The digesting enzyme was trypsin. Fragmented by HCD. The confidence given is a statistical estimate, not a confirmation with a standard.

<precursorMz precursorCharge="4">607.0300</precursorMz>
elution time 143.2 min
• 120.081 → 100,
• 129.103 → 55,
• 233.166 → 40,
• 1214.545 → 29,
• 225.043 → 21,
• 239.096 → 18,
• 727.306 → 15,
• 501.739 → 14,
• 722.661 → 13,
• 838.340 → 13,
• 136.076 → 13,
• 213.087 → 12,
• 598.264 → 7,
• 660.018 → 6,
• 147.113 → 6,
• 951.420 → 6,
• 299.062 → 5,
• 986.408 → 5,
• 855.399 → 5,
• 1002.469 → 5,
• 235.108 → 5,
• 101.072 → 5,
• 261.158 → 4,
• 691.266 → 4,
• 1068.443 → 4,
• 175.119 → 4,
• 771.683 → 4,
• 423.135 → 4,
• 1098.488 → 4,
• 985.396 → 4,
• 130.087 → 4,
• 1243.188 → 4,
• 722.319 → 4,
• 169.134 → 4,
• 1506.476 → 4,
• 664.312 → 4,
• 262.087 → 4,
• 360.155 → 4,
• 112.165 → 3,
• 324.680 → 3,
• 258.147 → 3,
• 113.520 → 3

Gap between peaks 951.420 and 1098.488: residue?
The gap amounts to 147.068; the matching residue is phenylalanine (F) at residue mass 147.068.

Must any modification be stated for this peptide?
Modified: yes (carbamidomethylation on C7 and carbamidomethylation on C17).

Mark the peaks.
147.11 y1 +K | 598.26 y4 +YC(cam)Q | 727.31 y5 +E | 855.40 y6 +K | 1002.47 y7 +F | 501.74 y7^2+ | 1214.55 y9 +PD | 664.31 y10^2+ +L | 722.32 y17^3+ | 261.16 b2 +LF | 951.42 b8 | 1098.49 b9 +F | 129.10 y1-H2O | 130.09 y1-NH3 | 258.15 y2-NH3 | 233.17 a2 | 213.09 PD internal | 360.16 PDF internal | 101.07 imm(Q) | 120.08 imm(F) | 136.08 imm(Y)

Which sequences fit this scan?
LFGEKTC(cam)DFLPDFKEYC(cam)QK 90%

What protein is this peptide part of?
Serpin B8 (SERPINB8, P50452), residues 92 to 110.